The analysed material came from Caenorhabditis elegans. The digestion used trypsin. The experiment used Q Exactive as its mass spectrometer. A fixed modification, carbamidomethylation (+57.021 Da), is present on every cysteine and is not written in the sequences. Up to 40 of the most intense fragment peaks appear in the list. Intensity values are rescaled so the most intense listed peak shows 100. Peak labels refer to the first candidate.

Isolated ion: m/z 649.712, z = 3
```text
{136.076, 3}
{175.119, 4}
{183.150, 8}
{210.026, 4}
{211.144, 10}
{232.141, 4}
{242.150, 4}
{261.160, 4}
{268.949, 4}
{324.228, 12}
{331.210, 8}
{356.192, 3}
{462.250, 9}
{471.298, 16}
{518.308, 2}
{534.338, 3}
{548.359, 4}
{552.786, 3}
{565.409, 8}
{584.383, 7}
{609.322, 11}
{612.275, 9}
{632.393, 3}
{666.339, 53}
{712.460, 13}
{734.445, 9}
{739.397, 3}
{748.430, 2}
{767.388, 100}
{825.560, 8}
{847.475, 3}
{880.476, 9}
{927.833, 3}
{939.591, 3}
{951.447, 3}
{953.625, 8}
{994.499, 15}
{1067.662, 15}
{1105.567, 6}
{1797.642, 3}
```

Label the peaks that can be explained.
y1: 175.119
int(IP-CO): 183.150
int(IP): 211.144
y2: 232.141
int(LQ): 242.150
int(LF): 261.160
int(IPL): 324.228
y3: 331.210
int(LQN): 356.192
y4: 462.250
int(PLLF): 471.298
b9++: 534.338
y10-H2O++: 552.786
b5: 565.409
int(PLLFL): 584.383
y5: 609.322
b11-H2O++: 632.393
y6: 666.339
b13-H2O++: 734.445
y13-H2O++: 739.397
y7: 767.388
b7: 825.560
y8: 880.476
b8: 953.625
b9: 1067.662

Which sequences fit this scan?
1) KIPLLFLQNITGFMVGR	very high